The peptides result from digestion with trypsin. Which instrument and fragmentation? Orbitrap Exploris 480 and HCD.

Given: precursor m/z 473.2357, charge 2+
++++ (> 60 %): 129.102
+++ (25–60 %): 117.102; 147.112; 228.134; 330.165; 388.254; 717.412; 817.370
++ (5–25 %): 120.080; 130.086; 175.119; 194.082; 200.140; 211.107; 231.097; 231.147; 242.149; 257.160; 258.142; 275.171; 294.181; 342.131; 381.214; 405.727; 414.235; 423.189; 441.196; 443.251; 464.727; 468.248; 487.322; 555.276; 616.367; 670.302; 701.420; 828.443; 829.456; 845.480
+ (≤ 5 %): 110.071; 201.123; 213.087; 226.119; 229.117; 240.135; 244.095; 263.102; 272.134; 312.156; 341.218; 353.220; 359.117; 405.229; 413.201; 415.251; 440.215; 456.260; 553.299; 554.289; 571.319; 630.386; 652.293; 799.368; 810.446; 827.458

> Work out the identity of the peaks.
120.08	immonium F
129.10	y1-H2O
130.09	y1-NH3
147.11	y1
294.18	y2
381.21	y3
464.73	precursor-NH3^2+
468.25	y4
555.28	y5
652.29	b6
670.30	y6
799.37	b7
817.37	y7

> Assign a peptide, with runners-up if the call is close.
KFDSSSFK
Estimated confidence: 0.99
Also possible: none
Apparently also in the isolation window: VQTEVLQK, charge 2, m/z 472.77; its peaks: b2 228.13, y2 275.17, y3 388.25, y4 487.32, y5 616.37, y6 717.41